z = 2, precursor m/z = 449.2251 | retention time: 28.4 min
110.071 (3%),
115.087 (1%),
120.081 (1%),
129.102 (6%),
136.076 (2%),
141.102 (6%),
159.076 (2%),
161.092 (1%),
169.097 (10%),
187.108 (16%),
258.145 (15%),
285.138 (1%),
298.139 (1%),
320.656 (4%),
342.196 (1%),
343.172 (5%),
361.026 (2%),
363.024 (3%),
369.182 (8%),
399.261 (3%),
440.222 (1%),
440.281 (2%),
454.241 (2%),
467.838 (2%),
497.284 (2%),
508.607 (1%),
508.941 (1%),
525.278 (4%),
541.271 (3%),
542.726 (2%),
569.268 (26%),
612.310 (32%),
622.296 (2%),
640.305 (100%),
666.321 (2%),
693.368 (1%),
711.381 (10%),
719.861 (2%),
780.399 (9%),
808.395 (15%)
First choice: DARPEAPAA
Match confidence: 0.98
PTMs: none | Chemical formula: C37H60N12O14 | Explained intensity: 82% | Bonds covered: 7 of 8 | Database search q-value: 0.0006 | Protein match: Serine/threonine-protein kinase PLK3 (PLK3, Q9H4B4) | Location: 384-392 | Organism: Homo sapiens | Residues the ladder does not order: D1-A2
Fragment annotation: 640.305 [b6], 612.310 [a6], 569.268 [b5], 258.145 [y3], 808.395 [b8], 169.097 [internal AP], 711.381 [y7], 780.399 [a8], 369.182 [b7(2+)], 141.102 [internal AP-CO], 343.172 [b3], 320.656 [b6(2+)], 541.271 [a5], 622.296 [b6-H2O], 454.241 [internal ARPE], 159.076 [a2], 440.222 [b4], 298.139 [internal PEA], 693.368 [y7-H2O], 285.138 [b5(2+)], 161.092 [y2]

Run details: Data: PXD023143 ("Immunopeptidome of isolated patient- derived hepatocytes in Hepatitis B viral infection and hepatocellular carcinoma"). organism=Homo sapiens. Sample details: extract: HLA-I bound peptides (immunoprecipitation). No protease digestion was performed before the peptides were measured. Instrument: Orbitrap Fusion Lumos, HCD.